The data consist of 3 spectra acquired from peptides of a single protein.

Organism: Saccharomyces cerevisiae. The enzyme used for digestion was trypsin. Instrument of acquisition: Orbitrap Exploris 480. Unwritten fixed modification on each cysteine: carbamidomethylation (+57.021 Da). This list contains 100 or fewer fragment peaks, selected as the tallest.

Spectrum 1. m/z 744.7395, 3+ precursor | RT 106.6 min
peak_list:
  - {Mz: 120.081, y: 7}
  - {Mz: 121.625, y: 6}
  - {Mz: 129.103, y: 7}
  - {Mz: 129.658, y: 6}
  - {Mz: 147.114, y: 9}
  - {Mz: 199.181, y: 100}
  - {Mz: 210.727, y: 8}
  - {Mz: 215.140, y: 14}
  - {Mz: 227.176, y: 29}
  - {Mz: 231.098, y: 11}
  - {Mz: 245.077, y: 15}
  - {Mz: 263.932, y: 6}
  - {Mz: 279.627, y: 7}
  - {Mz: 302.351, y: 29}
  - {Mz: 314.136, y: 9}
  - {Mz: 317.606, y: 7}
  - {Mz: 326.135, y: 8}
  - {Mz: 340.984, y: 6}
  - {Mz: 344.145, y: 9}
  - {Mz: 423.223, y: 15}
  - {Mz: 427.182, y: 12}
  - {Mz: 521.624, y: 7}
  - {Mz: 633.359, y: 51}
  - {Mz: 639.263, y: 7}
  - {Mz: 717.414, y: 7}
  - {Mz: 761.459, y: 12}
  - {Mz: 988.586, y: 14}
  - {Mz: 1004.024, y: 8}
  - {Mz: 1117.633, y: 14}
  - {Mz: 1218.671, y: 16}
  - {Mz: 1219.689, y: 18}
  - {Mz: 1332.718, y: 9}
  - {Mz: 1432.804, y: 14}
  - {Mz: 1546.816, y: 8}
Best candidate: LIEDVTETLTENLKPIFEK (99%)
Matched peaks: immonium F (120.081); y1-18 (129.103); y1 (147.114); a2 (199.181); internal-TL (215.140); b2 (227.176); internal-TE (231.098); internal-ED (245.077); internal-EDV-18 (326.135); internal-EDV (344.145); y3 (423.223); y5 (633.359); y6 (761.459); y8 (988.586); y9 (1117.633); y10 (1218.671); y12 (1432.804)

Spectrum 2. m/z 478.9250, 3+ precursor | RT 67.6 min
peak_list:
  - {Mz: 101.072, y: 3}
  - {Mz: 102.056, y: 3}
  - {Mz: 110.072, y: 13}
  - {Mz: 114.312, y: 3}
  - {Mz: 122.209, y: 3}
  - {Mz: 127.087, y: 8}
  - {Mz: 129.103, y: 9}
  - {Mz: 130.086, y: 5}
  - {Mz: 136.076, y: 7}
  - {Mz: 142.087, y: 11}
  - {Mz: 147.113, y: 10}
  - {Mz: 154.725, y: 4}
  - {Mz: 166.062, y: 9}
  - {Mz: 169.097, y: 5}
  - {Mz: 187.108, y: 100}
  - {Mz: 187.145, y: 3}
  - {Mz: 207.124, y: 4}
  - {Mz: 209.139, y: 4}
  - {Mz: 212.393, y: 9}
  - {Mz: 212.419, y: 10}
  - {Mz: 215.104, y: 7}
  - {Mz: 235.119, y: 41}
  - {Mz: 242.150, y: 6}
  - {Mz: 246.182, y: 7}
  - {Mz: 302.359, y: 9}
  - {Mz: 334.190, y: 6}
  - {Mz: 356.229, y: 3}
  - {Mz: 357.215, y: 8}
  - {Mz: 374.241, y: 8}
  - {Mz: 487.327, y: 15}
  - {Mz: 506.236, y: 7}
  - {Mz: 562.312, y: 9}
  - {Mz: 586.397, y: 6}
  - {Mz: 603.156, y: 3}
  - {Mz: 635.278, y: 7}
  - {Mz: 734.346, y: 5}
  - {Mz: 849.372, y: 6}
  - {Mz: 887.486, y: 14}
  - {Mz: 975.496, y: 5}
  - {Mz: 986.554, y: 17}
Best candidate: DVPHVGDEVIQVK (99%)
Matched peaks: immonium Q (101.072); immonium E (102.056); immonium H (110.072); y1-18 (129.103); y1-17 (130.086); y1 (147.113); a2 (187.108); internal-PH-28 (207.124); b2 (215.104); internal-PH (235.119); internal-IQ (242.150); y2 (246.182); internal-VPH (334.190); y3-18 (356.229); y3-17 (357.215); y3 (374.241); y4 (487.327); internal-PHVGD (506.236); y10(2+) (562.312); y5 (586.397); internal-PHVGDE (635.278); b8 (849.372); y8 (887.486); y9 (986.554)

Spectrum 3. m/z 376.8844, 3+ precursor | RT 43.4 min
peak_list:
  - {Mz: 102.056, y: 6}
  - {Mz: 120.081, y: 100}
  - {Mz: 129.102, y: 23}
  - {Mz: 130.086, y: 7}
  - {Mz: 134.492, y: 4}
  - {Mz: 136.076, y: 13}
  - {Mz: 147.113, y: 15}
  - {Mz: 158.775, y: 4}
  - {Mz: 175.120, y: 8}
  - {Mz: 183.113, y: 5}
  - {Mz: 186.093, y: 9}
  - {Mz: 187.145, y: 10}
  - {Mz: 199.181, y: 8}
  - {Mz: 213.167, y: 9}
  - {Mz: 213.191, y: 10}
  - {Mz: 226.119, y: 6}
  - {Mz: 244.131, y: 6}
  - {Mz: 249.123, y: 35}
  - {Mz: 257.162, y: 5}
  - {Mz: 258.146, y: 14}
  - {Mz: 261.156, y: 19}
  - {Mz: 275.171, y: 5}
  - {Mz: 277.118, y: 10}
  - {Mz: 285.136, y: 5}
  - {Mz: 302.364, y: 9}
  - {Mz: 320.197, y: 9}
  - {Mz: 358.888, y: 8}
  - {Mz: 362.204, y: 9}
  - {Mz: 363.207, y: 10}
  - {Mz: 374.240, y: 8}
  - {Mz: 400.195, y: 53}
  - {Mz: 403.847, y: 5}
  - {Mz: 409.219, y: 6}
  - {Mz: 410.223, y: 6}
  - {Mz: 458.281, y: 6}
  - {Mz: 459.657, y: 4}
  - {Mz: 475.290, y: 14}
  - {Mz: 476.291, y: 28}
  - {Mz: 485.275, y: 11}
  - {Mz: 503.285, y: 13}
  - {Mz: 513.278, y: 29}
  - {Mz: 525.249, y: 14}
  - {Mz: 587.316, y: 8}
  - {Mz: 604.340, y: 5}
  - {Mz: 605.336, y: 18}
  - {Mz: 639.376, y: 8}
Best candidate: RQDLIEVQK (99%)
Matched peaks: immonium E (102.056); y1-18 (129.102); y1-17 (130.086); y1 (147.113); y2-18 (257.162); y2-17 (258.146); y2 (275.171); y3 (374.240); b3 (400.195); y4-18 (485.275); y4 (503.285); b4 (513.278)

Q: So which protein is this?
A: Translation initiation factor IF-2, mitochondrial (IFM1, P25038).

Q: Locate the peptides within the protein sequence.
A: DVPHVGDEVIQVK (397-409), RQDLIEVQK (421-429), LIEDVTETLTENLKPIFEK (555-573).

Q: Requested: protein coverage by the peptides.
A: Coverage by residue: 41 of 676 (6%).